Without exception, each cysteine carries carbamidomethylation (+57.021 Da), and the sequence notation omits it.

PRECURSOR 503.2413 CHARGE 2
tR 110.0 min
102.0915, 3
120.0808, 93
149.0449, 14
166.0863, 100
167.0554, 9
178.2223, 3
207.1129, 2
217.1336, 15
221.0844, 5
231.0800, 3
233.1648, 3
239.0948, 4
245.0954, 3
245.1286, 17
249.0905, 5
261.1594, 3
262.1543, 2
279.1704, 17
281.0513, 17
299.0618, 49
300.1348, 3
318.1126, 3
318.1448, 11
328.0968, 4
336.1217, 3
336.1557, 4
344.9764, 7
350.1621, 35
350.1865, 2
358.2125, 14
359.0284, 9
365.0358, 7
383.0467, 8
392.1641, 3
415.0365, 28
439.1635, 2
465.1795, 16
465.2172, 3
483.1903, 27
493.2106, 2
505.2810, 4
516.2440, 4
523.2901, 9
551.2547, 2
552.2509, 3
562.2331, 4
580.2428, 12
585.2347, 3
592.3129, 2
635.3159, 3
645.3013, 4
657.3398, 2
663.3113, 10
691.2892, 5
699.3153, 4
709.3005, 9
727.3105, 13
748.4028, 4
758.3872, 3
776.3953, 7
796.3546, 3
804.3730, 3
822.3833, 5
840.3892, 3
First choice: FSTM(ox)PFLF (prob. 99%)
Elemental formula: C50H68N8O12S
Calculated mass: 1004.4677 Da
Mass error: +0.3 ppm
Share of listed intensity explained: 63%
Cleavages seen: 5 of 7
Species: Homo sapiens
Neutral mass: 1004.468 Da
Specificity: one end was not made by the enzyme
Fragment ions:
102.0915, 3 = ?
120.0808, 93 = Imm-F
149.0449, 14 = ?
166.0863, 100 = y1
167.0554, 9 = ?
178.2223, 3 = ?
207.1129, 2 = a2
217.1336, 15 = int PF-CO
221.0844, 5 = ?
231.0800, 3 = int TM(ox)-H2O
233.1648, 3 = ?
239.0948, 4 = ?
245.0954, 3 = int M(ox)P
245.1286, 17 = int PF
249.0905, 5 = int TM(ox)
261.1594, 3 = y2-H2O
262.1543, 2 = ?
279.1704, 17 = y2
281.0513, 17 = ?
299.0618, 49 = ?
300.1348, 3 = ?
318.1126, 3 = int STM(ox)-H2O
318.1448, 11 = b3-H2O
328.0968, 4 = ?
336.1217, 3 = int STM(ox)
336.1557, 4 = b3
344.9764, 7 = ?
350.1621, 35 = ?
350.1865, 2 = ?
358.2125, 14 = int PFL
359.0284, 9 = ?
365.0358, 7 = ?
383.0467, 8 = ?
392.1641, 3 = int M(ox)PF
415.0365, 28 = ?
439.1635, 2 = ?
465.1795, 16 = b4-H2O
465.2172, 3 = ?
483.1903, 27 = b4
493.2106, 2 = int TM(ox)PF
505.2810, 4 = y4-H2O
516.2440, 4 = b5-CH4SO
523.2901, 9 = y4
551.2547, 2 = ?
552.2509, 3 = a5
562.2331, 4 = b5-H2O
580.2428, 12 = b5
585.2347, 3 = ?
592.3129, 2 = ?
635.3159, 3 = ?
645.3013, 4 = ?
657.3398, 2 = ?
663.3113, 10 = b6-CH4SO
691.2892, 5 = ?
699.3153, 4 = a6
709.3005, 9 = b6-H2O
727.3105, 13 = b6
748.4028, 4 = ?
758.3872, 3 = ?
776.3953, 7 = b7-CH4SO
796.3546, 3 = ?
804.3730, 3 = ?
822.3833, 5 = b7-H2O
840.3892, 3 = b7

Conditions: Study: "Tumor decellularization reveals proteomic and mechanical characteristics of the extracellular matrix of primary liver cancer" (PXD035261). Sample species: Homo sapiens. The proteins had been digested by trypsin. Precursors were fragmented using HCD; instrument: Orbitrap Fusion Lumos.